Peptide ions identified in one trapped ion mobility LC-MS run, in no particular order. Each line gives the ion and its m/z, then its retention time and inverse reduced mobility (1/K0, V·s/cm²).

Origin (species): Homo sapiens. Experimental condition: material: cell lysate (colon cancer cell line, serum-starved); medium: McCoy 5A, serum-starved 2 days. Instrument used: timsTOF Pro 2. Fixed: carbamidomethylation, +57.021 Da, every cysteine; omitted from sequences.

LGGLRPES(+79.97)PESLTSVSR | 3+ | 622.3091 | 28.6 min | 0.811
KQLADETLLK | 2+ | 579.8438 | 17.4 min | 0.929
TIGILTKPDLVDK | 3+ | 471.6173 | 28.6 min | 0.811
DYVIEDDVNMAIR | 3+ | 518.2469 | 38.1 min | 0.805
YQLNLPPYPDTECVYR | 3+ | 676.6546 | 38.4 min | 0.887
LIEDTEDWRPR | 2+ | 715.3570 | 22.4 min | 1.016
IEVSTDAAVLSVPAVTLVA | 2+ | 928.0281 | 50.9 min | 1.150
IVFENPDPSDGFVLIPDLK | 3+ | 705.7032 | 50.0 min | 0.972
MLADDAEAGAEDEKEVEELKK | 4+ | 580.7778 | 24.1 min | 0.849
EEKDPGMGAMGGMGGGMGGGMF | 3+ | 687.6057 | 39.4 min | 0.882
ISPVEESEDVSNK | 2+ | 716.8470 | 16.9 min | 0.991
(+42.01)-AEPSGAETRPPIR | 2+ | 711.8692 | 17.9 min | 1.002
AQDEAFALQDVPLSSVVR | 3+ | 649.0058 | 43.6 min | 0.932
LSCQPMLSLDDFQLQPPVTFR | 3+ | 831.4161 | 50.2 min | 1.012
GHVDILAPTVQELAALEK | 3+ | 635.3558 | 48.4 min | 0.935
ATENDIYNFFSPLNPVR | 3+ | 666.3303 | 49.2 min | 0.889
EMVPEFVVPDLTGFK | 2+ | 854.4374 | 49.9 min | 1.122
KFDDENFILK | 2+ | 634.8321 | 27.0 min | 0.969
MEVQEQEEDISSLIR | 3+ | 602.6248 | 36.3 min | 0.874
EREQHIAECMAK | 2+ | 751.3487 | 7.9 min | 1.010
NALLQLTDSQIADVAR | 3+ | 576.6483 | 40.1 min | 0.880
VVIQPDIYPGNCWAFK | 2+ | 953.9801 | 42.0 min | 1.161
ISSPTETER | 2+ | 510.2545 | 8.7 min | 0.838
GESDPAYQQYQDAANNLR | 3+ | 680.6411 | 27.2 min | 0.887
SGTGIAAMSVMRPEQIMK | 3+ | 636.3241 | 32.8 min | 0.921
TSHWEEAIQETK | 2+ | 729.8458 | 17.5 min | 0.999
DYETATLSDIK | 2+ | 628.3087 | 26.8 min | 0.976
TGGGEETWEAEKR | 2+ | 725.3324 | 9.6 min | 0.998
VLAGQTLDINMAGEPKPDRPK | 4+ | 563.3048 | 25.2 min | 0.842
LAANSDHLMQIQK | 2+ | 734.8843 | 18.4 min | 1.061
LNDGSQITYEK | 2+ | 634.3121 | 14.4 min | 0.936
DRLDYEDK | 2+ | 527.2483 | 8.7 min | 0.873
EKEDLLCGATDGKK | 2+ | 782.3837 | 11.3 min | 1.052